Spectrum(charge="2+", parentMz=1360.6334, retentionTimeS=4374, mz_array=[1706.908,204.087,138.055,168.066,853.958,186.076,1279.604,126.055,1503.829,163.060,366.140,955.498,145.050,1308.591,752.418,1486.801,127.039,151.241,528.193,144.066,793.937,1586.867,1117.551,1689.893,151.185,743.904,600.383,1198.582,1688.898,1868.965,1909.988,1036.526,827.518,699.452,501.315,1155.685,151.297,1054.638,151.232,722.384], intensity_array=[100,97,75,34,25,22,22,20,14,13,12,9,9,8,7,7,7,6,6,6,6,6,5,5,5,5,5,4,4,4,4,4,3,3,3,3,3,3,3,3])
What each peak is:
y4 501.315
y5 +V 600.383
y6 +V 699.452
y7 +Q 827.518
y9 +NL 1054.638
y10 +T 1155.685
ox HexNAc fragment 138.055
ox HexNAc fragment 144.066
ox HexNAc-2H2O 168.066
ox HexNAc-H2O 186.076
ox HexNAc 204.087
ox HexHexNAc 366.140
ox Hex2HexNAc 528.193
Y0^2 752.418
Y1^2 853.958
Y2^2 955.498
Y3^2 1036.526
Y4^2 1117.551
Y5^2 1198.582
Y0 1503.829
Y1 1706.908
Y2 1909.988
Rank 1: AN[+1216.4229]YTNLQVVTRPK
How sure: probable
Modified residues: an N-glycan of composition HexNAc2Hex5 on N2; Molecular formula: C112H186N22O55; Precursor error: +3.3 ppm; Bonds covered: 6 of 12; Precursor neutral mass: 2719.252 Da; Order taken from the database: A1-Y3, N5-L6, T10-K13

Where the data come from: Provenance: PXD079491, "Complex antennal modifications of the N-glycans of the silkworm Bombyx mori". The sample material stems from Bombyx mori. Conditions of this sample: extract: HILIC glycopeptide enrichment, trypsin in-solution digest. The peptides result from digestion with trypsin. Acquisition details: instrument Q Exactive HF, fragmentation HCD.